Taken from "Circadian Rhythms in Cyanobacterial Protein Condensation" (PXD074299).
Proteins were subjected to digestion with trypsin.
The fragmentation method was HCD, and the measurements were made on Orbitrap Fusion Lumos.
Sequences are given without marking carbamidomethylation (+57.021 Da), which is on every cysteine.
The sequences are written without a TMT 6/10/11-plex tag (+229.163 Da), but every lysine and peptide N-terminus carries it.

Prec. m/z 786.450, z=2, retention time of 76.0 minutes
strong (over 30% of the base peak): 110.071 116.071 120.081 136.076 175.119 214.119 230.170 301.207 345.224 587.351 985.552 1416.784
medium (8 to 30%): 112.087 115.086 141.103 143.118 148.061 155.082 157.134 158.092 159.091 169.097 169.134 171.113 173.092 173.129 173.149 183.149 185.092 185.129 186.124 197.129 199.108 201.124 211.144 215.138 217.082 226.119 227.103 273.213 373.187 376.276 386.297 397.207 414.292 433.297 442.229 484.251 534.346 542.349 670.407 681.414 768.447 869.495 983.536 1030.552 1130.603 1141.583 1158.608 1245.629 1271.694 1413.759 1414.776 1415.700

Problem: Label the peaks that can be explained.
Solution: y1 +R (175.12) | y3 +GL (345.22) | y5 +LE (587.35) | y9 (1030.55) | y10 +Q (1158.61) | y11 +L (1271.69) | b1 +A (301.21) | b2 +L (414.29) | b3 +Q (542.35) | b4 +Q (670.41) | b7 +VTD (985.55) | y1-NH3 (158.09) | y10-NH3 (1141.58) | a1 (273.21) | a2 (386.30) | imm. R-NH3 (112.09) | cleaved tag (230.17)

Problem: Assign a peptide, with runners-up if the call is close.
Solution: ALQQVTDLEGLR (confidence 99%)

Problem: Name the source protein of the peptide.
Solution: Nucleotide binding protein, PINc (Synpcc7942_2383, Q31KK6), residues 53 to 64 (not unique: other genes encoding it, 1).

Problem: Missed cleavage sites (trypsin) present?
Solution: No, none.